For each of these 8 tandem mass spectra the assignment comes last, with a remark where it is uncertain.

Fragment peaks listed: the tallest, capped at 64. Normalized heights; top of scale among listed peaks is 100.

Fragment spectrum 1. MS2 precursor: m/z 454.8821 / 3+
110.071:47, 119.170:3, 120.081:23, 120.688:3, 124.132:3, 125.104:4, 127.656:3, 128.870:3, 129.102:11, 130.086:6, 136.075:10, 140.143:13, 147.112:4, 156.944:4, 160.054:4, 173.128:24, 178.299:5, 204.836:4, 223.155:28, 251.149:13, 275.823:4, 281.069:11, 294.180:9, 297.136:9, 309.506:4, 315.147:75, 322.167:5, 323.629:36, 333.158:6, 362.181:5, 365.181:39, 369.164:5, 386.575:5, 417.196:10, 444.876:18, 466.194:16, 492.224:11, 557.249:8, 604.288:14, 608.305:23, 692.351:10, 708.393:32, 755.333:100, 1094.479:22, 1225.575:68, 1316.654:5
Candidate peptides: unassigned

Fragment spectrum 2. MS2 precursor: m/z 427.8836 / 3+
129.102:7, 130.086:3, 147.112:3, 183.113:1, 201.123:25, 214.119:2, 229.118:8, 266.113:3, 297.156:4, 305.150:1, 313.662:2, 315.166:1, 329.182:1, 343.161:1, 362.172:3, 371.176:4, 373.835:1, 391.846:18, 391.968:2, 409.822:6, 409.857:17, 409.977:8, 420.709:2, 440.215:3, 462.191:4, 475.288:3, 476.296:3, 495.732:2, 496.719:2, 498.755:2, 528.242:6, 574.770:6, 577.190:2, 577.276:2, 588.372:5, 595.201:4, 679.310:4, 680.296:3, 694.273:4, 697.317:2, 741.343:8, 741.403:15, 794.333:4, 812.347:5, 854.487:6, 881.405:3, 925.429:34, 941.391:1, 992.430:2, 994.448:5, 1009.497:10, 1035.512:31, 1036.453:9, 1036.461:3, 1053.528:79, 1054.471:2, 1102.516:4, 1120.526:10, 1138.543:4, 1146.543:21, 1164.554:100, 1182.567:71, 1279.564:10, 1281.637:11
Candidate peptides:
1. VEGGVVDLNTLK + a calcium ion in place of two protons (+37.947 Da) (site open) [strong, 90%]
Identified fragments:
129.102:7 = y1-H2O, 130.086:3 = y1-NH3, 147.112:3 = y1, 183.113:1 = n/a, 201.123:25 = a2, 214.119:2 = GGV internal, 229.118:8 = b2, 266.113:3 = n/a, 297.156:4 = n/a, 305.150:1 = n/a, 313.662:2 = n/a, 315.166:1 = a4, 329.182:1 = LNT internal, 343.161:1 = b4, 362.172:3 = y6-H2O++, 371.176:4 = y6++, 373.835:1 = n/a, 391.846:18 = n/a, 391.968:2 = n/a, 409.822:6 = n/a, 409.857:17 = n/a, 409.977:8 = n/a, 420.709:2 = y7++, 440.215:3 = n/a, 462.191:4 = n/a, 475.288:3 = y4, 476.296:3 = n/a, 495.732:2 = n/a, 496.719:2 = n/a, 498.755:2 = y9++, 528.242:6 = n/a, 574.770:6 = n/a, 577.190:2 = n/a, 577.276:2 = n/a, 588.372:5 = y5, 595.201:4 = n/a, 679.310:4 = n/a, 680.296:3 = n/a, 694.273:4 = b7, 697.317:2 = n/a, 741.343:8 = y6, 741.403:15 = n/a, 794.333:4 = n/a, 812.347:5 = n/a, 854.487:6 = n/a, 881.405:3 = n/a, 925.429:34 = n/a, 941.391:1 = n/a, 992.430:2 = n/a, 994.448:5 = n/a, 1009.497:10 = n/a, 1035.512:31 = y10-H2O, 1036.453:9 = n/a, 1036.461:3 = n/a, 1053.528:79 = y10, 1054.471:2 = n/a, 1102.516:4 = n/a, 1120.526:10 = n/a, 1138.543:4 = n/a, 1146.543:21 = n/a, 1164.554:100 = y11-H2O, 1182.567:71 = y11, 1279.564:10 = n/a, 1281.637:11 = precursor

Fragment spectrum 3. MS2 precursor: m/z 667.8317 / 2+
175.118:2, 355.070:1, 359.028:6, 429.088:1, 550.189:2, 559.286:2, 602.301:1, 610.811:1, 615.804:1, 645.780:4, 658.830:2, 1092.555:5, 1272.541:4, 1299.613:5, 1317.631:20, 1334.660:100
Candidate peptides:
1. NQGDH[+57.0215]LLHSTR [very weak, 20%]
2. NQGDHLLH[+57.0215]STR [very weak, 15%]
The peaks do not settle the modification site.
Identified fragments, taking the likeliest candidate:
175.118:2 = y1, 355.070:1 = n/a, 359.028:6 = n/a, 429.088:1 = n/a, 550.189:2 = n/a, 559.286:2 = n/a, 602.301:1 = y10-NH3++, 610.811:1 = y10++, 615.804:1 = n/a, 645.780:4 = n/a, 658.830:2 = precursor-H2O++, 1092.555:5 = y9, 1272.541:4 = n/a, 1299.613:5 = n/a, 1317.631:20 = n/a, 1334.660:100 = precursor

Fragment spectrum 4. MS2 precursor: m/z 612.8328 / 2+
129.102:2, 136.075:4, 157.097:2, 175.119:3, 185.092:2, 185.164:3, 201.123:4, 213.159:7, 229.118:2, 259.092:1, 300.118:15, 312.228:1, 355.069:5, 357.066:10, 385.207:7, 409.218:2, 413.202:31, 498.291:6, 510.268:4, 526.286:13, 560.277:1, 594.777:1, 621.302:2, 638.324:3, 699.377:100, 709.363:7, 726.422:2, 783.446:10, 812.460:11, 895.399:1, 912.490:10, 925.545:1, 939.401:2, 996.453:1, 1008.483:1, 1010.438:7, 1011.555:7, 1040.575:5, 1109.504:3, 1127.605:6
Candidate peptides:
1. PSDLIPELQGR [very strong, 99%]
Identified fragments:
129.102:2 = n/a, 136.075:4 = n/a, 157.097:2 = a2, 175.119:3 = y1, 185.092:2 = b2, 185.164:3 = n/a, 201.123:4 = DL-CO internal, 213.159:7 = n/a, 229.118:2 = DL internal, 259.092:1 = n/a, 300.118:15 = b3, 312.228:1 = n/a, 355.069:5 = n/a, 357.066:10 = n/a, 385.207:7 = a4, 409.218:2 = n/a, 413.202:31 = b4, 498.291:6 = a5, 510.268:4 = n/a, 526.286:13 = b5, 560.277:1 = n/a, 594.777:1 = n/a, 621.302:2 = n/a, 638.324:3 = n/a, 699.377:100 = y6, 709.363:7 = n/a, 726.422:2 = n/a, 783.446:10 = n/a, 812.460:11 = y7, 895.399:1 = n/a, 912.490:10 = n/a, 925.545:1 = y8, 939.401:2 = n/a, 996.453:1 = n/a, 1008.483:1 = n/a, 1010.438:7 = n/a, 1011.555:7 = n/a, 1040.575:5 = y9, 1109.504:3 = n/a, 1127.605:6 = y10

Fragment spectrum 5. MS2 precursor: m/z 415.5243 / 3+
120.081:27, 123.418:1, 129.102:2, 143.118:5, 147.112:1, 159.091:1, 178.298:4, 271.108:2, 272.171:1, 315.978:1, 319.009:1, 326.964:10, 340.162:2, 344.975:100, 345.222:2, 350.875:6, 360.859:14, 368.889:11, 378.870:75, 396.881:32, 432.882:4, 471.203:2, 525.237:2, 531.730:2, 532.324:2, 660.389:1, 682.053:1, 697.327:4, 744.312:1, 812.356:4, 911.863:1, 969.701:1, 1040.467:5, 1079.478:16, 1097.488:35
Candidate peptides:
1. FGVEDGSVAGLR, carrying a calcium ion in place of two protons (+37.947 Da) at an undetermined site [weak, 40%]
Identified fragments:
120.081:27 = Imm-F, 123.418:1 = n/a, 129.102:2 = n/a, 143.118:5 = n/a, 147.112:1 = n/a, 159.091:1 = n/a, 178.298:4 = n/a, 271.108:2 = n/a, 272.171:1 = n/a, 315.978:1 = n/a, 319.009:1 = n/a, 326.964:10 = n/a, 340.162:2 = n/a, 344.975:100 = n/a, 345.222:2 = y3, 350.875:6 = n/a, 360.859:14 = n/a, 368.889:11 = n/a, 378.870:75 = n/a, 396.881:32 = n/a, 432.882:4 = n/a, 471.203:2 = y9++, 525.237:2 = n/a, 531.730:2 = n/a, 532.324:2 = n/a, 660.389:1 = n/a, 682.053:1 = n/a, 697.327:4 = n/a, 744.312:1 = n/a, 812.356:4 = y8, 911.863:1 = n/a, 969.701:1 = n/a, 1040.467:5 = y10, 1079.478:16 = y11-H2O, 1097.488:35 = y11

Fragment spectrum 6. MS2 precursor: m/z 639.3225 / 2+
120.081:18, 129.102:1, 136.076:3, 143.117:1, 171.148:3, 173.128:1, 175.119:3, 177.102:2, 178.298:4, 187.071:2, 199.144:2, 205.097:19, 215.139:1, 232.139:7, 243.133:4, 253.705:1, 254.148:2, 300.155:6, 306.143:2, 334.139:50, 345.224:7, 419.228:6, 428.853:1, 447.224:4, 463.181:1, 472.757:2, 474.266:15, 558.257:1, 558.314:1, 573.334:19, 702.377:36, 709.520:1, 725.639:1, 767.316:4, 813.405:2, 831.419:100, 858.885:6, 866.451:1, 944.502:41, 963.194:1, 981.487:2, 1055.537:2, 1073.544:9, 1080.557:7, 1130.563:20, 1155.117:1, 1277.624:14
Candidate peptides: unknown

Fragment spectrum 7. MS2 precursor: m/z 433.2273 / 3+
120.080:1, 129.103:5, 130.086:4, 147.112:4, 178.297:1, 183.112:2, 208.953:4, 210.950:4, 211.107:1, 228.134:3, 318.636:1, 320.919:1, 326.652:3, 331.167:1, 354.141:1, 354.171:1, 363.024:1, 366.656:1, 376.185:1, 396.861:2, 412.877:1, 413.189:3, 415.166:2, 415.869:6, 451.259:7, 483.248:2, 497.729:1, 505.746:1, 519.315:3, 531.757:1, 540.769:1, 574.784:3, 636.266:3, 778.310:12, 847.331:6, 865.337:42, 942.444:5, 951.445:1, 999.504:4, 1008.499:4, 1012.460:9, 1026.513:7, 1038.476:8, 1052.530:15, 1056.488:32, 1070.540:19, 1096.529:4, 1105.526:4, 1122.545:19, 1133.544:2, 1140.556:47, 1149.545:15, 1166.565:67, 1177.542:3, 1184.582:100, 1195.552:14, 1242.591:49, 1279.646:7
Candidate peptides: no confident match

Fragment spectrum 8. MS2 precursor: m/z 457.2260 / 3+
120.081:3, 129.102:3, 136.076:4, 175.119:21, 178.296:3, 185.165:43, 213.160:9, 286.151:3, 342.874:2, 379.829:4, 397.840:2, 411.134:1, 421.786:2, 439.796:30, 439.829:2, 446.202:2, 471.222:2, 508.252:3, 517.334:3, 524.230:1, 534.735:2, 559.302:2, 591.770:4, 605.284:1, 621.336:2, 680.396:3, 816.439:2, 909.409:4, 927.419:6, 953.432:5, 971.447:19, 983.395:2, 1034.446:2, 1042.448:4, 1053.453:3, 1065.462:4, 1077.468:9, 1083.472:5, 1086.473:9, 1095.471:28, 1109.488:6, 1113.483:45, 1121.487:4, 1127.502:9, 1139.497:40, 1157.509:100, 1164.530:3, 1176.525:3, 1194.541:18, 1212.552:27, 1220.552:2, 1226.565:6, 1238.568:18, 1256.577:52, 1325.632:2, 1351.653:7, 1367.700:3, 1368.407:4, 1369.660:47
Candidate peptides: unassigned

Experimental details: The sample was digested using trypsin. MS instrument: Orbitrap Fusion Lumos. The software merged each recognised isotope cluster into one peak at charge 1.